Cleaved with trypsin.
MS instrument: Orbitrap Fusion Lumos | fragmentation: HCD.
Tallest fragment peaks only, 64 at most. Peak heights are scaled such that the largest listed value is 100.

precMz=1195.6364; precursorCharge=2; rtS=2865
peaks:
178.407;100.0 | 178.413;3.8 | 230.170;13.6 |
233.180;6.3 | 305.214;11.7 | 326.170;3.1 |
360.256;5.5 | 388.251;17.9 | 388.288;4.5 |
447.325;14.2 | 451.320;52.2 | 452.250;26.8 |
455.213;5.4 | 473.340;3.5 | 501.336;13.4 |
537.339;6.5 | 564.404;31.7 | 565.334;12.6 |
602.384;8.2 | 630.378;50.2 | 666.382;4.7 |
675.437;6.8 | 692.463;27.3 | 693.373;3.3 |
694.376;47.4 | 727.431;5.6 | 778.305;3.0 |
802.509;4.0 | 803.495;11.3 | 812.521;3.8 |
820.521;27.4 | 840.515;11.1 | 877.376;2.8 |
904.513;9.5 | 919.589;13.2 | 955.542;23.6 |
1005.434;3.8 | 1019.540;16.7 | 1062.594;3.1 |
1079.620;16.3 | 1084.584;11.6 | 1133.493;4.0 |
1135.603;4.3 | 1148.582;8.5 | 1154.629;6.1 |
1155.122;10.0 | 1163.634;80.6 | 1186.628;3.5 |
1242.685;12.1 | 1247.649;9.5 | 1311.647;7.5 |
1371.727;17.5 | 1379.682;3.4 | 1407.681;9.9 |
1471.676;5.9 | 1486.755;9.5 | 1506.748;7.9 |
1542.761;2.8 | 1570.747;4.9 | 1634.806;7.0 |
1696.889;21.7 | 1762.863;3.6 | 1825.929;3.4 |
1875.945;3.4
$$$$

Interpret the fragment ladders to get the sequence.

From precursor m/z 1195.6364 and charge 2+, the neutral mass comes to 2389.258 Da.

y ladder as read from the C-terminus, with water plus a proton (19.018) as the base:
y1 451.320: +432.302 = K(+304.21)
y2 564.404: +113.084 = L/I
y3 692.463: +128.059 = Q
y4 820.521: +128.058 = Q
y5 919.589: +99.068 = V
y6 1079.620: +160.031 = C(+57.02)
y7 1242.685: +163.065 = Y
y8 1371.727: +129.042 = E
y9 1486.755: +115.028 = D
y11 1696.889: +210.134 = a gap, perhaps L/I + P
y12 1825.929: +129.040 = E
Interval from the last y ion to the full peptide (MH+): 564.34 = a gap, perhaps L/I + M(+15.99), or P + Y, after taking off the terminal +304.21

b series read N-terminus first; origin at a proton (1.007):
b1 452.250: +451.243 = M(+15.99) with the terminal +304.21
b2 565.334: +113.084 = L/I
b3 694.376: +129.042 = E
b5 904.513: +210.137 = a gap, perhaps L/I + P
b6 1019.540: +115.027 = D
b7 1148.582: +129.042 = E
b8 1311.647: +163.065 = Y
b9 1471.676: +160.029 = C(+57.02)
b10 1570.747: +99.071 = V

Result: (+304.21)-M(+15.99)LE[210.137 Da]DEYC(+57.02)VQQLK(+304.21), incomplete where a mass is shown. I and L are not distinguished.

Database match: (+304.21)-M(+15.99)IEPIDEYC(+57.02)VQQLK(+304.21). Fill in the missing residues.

- PI: calculated 210.137, observed 210.137
The peptide's calculated mass is 2389.252 Da.

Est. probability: 0.99
Fragment ions:
305.214	tag ion
326.170	internal PID
451.320	y1
452.250	b1
455.213	internal EPID
501.336	b2-64
537.339	a2
564.404	y2
565.334	b2
630.378	b3-64
666.382	a3
675.437	y3-17
692.463	y3
694.376	b3
727.431	b4-64
778.305	internal PIDEYC(+57.02)
802.509	y4-18
803.495	y4-17
820.521	y4
840.515	b5-64
904.513	b5
919.589	y5
955.542	b6-64
1019.540	b6
1062.594	y6-17
1079.620	y6
1084.584	b7-64
1148.582	b7
1163.634	precursor-64^2
1186.628	precursor-18^2
1242.685	y7
1247.649	b8-64
1311.647	b8
1371.727	y8
1407.681	b9-64
1471.676	b9
1486.755	y9
1506.748	b10-64
1570.747	b10
1634.806	b11-64
1696.889	y11
1762.863	b12-64
1825.929	y12
1875.945	b13-64